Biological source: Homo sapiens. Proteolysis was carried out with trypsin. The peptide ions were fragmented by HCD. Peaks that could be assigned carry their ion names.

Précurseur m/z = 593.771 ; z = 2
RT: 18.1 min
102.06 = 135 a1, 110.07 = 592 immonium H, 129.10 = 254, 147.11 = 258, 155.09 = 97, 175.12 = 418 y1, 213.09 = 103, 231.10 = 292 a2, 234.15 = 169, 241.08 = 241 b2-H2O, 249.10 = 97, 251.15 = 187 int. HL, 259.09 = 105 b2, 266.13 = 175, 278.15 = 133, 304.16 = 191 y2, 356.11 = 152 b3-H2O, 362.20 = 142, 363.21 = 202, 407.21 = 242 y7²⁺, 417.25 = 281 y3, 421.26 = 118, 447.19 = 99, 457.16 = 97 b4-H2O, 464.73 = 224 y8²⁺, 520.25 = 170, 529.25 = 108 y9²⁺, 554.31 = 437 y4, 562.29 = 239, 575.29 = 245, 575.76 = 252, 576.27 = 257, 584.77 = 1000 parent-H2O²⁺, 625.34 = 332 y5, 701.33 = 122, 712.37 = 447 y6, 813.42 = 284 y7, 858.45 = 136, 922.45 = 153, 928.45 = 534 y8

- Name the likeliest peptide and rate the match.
  1) EQ[Deamidated]DTSAHLER (prob. 99%)

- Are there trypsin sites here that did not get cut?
  None.

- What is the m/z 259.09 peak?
  m/z 259.09 corresponds to b2, i.e. the first 2 residues (EQ), charge 1+.

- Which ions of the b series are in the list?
  b2.